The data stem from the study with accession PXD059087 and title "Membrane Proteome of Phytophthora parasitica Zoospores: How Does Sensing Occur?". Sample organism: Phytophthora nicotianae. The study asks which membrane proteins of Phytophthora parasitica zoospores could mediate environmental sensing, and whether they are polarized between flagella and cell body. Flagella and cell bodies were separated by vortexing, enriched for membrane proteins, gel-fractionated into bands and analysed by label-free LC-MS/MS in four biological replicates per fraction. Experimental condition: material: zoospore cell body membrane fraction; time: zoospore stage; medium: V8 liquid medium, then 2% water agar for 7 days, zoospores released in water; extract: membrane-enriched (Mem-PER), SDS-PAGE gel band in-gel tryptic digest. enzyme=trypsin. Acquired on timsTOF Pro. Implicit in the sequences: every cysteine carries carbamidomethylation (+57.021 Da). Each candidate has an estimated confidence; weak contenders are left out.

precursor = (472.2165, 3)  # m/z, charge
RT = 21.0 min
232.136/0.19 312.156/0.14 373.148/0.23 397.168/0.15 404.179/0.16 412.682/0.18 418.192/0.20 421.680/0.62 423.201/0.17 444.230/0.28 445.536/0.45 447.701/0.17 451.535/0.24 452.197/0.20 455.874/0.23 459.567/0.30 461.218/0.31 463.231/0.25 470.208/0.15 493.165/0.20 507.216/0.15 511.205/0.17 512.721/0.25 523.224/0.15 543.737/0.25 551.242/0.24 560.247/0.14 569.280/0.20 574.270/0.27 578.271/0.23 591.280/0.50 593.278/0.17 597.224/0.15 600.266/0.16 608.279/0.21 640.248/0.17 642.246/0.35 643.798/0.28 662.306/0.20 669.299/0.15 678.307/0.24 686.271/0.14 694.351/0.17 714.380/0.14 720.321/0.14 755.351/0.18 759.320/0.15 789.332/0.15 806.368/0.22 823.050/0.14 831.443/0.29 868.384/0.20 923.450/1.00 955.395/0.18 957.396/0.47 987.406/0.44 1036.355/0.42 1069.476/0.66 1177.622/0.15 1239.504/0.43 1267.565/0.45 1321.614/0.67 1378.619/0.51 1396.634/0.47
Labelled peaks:
* 232.136 = y2
* 312.156 = b3-17
* 423.201 = y8-17^2
* 543.737 = y10^2
* 591.280 = y5
* 600.266 = y11^2
* 640.248 = b6
* 643.798 = y12^2
* 662.306 = y6
* 806.368 = b8-18
Best hit: QSLEASLAETEGR with an aluminium ion in place of three protons (+23.958 Da) (unlocalised) [weak, 40%] / something else [weak, 60%]